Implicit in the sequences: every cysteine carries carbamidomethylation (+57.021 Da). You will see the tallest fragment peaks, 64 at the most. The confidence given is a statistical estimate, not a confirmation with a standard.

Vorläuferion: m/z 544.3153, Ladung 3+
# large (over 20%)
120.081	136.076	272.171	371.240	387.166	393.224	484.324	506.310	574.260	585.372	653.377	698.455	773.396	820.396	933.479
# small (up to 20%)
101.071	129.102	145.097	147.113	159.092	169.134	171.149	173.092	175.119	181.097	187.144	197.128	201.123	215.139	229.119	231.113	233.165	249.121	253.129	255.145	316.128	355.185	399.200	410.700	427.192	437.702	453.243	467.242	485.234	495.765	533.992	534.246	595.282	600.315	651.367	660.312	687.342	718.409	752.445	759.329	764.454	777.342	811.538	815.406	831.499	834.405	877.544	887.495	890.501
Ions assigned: 175.12 is y1; 272.17 is y2; 371.24 is y3; 484.32 is y4; 585.37 is y5; 698.46 is y6; 811.54 is y7; 229.12 is b2; 595.28 is b5; 820.40 is b7; 410.70 is b7(2+); 933.48 is b8; 467.24 is b8(2+); 255.15 is y2-NH3; 201.12 is a2; 101.07 is Q immonium
Peptide call: VEQHTPQLLTLVPR, probability 0.99
Monoisotopic mass: 1629.9202 Da
Intensity explained: 35%
Backbone bonds with an ion: 9 of 13
Taxon: Homo sapiens
Observed mass: 1629.924 Da

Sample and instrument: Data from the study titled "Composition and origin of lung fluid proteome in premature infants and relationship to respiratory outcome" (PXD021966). Sample: Homo sapiens. Experimental condition: material: tracheal aspirate; clinical group: intubated premature infant with lung injury. Enzyme: trypsin. The fragmentation method was HCD, and the measurements were made on Q Exactive.